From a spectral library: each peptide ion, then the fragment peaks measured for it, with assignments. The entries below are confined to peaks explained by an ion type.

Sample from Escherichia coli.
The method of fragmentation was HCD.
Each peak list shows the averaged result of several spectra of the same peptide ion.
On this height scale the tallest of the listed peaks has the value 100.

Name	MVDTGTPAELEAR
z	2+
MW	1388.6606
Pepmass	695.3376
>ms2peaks
MZ=104.053|INT=27 imm. M
MZ=158.092|INT=2 y1-NH3
MZ=169.097|INT=2 PA internal
MZ=175.119|INT=11 y1
MZ=189.087|INT=4 DT-CO internal
MZ=203.121|INT=100 a2
MZ=215.102|INT=3 VD internal
MZ=217.082|INT=12 DT internal
MZ=231.116|INT=25 b2
MZ=246.156|INT=17 y2
MZ=256.092|INT=5 DTG-H2O internal
MZ=260.124|INT=3 TGT internal
MZ=274.103|INT=3 DTG internal
MZ=298.139|INT=5 PAE internal
MZ=316.150|INT=3 VDT internal
MZ=346.143|INT=17 b3
MZ=375.150|INT=5 DTGT internal
MZ=375.198|INT=3 y3
MZ=447.190|INT=4 b4
MZ=488.282|INT=9 y4
MZ=504.212|INT=2 b5
MZ=587.248|INT=3 b6-H2O
MZ=605.259|INT=2 b6
MZ=617.326|INT=6 y5
MZ=688.361|INT=6 y6
MZ=768.390|INT=2 y7-NH3
MZ=785.414|INT=84 y7
MZ=886.461|INT=11 y8
MZ=925.473|INT=4 y9-H2O
MZ=943.484|INT=28 y9
MZ=1026.519|INT=3 y10-H2O
MZ=1044.530|INT=20 y10
MZ=1141.546|INT=9 y11-H2O
MZ=1159.557|INT=43 y11
Conf.: 99%

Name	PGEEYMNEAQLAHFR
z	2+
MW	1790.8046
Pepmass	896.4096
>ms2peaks
MZ=101.071|INT=13 imm. Q
MZ=102.055|INT=16 imm. E
MZ=104.053|INT=8 imm. M
MZ=110.071|INT=27 imm. H
MZ=112.087|INT=6 imm. R-NH3
MZ=120.081|INT=16 imm. F
MZ=127.087|INT=15 a2
MZ=136.076|INT=26 imm. Y
MZ=155.082|INT=73 b2
MZ=158.092|INT=6 y1-NH3
MZ=159.077|INT=10 GE-CO internal
MZ=175.119|INT=54 y1
MZ=187.072|INT=27 GE internal
MZ=231.098|INT=5 EE-CO internal
MZ=241.082|INT=10 EE-H2O internal
MZ=244.093|INT=9 NE internal
MZ=256.129|INT=21 a3
MZ=259.093|INT=18 EE internal
MZ=265.118|INT=8 EY-CO internal
MZ=284.124|INT=100 b3
MZ=293.113|INT=9 EY internal
MZ=298.103|INT=6 GEE-H2O internal
MZ=305.161|INT=6 y2-NH3
MZ=316.114|INT=31 GEE internal
MZ=322.187|INT=36 y2
MZ=385.172|INT=21 a4
MZ=395.156|INT=13 b4-H2O
MZ=404.146|INT=5 EEY-H2O internal
MZ=413.167|INT=89 b4
MZ=422.156|INT=7 EEY internal
MZ=442.220|INT=23 y3-NH3
MZ=459.246|INT=42 y3
MZ=479.178|INT=6 GEEY internal
MZ=513.258|INT=11 y4-NH3
MZ=530.284|INT=44 y4
MZ=548.236|INT=36 a5
MZ=558.220|INT=6 b5-H2O
MZ=576.230|INT=30 b5
MZ=626.342|INT=6 y5-NH3
MZ=643.368|INT=30 y5
MZ=707.272|INT=12 b6
MZ=754.402|INT=6 y6-NH3
MZ=771.427|INT=29 y6
MZ=825.439|INT=7 y7-NH3
MZ=842.464|INT=63 y7
MZ=953.496|INT=7 y8-H2O
MZ=971.506|INT=40 y8
MZ=1068.524|INT=14 y9-NH3
MZ=1085.549|INT=78 y9
MZ=1199.566|INT=10 y10-NH3
MZ=1216.590|INT=72 y10
MZ=1362.634|INT=6 y11-NH3
MZ=1379.654|INT=45 y11
MZ=1508.697|INT=16 y12
MZ=1637.743|INT=5 y13
MZ=1694.761|INT=15 y14
Conf.: 99%

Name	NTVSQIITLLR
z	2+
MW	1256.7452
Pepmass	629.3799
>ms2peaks
MZ=101.071|INT=14 imm. Q
MZ=112.087|INT=6 imm. R-NH3
MZ=158.092|INT=10 y1-NH3
MZ=159.113|INT=6 VS-CO internal
MZ=169.098|INT=8 VS-H2O internal
MZ=173.129|INT=15 TV-CO internal
MZ=175.119|INT=60 y1
MZ=183.113|INT=10 TV-H2O internal
MZ=187.108|INT=8 VS internal
MZ=188.103|INT=42 a2
MZ=198.087|INT=49 b2-H2O
MZ=199.072|INT=6 b2-NH3
MZ=201.124|INT=17 TV internal
MZ=214.156|INT=4 QI-CO internal
MZ=216.098|INT=66 b2
MZ=242.151|INT=6 QI internal
MZ=271.177|INT=13 y2-NH3
MZ=288.203|INT=12 y2
MZ=297.156|INT=24 b3-H2O
MZ=298.141|INT=6 b3-NH3
MZ=315.167|INT=14 b3
MZ=329.183|INT=16 SQI internal
MZ=384.189|INT=5 b4-H2O
MZ=384.261|INT=6 y3-NH3
MZ=401.288|INT=10 y3
MZ=485.310|INT=4 y4-NH3
MZ=502.335|INT=22 y4
MZ=615.420|INT=39 y5
MZ=728.503|INT=31 y6
MZ=839.539|INT=7 y7-NH3
MZ=856.562|INT=23 y7
MZ=926.571|INT=6 y8-NH3
MZ=943.594|INT=100 y8
MZ=1042.662|INT=34 y9
Conf.: 99%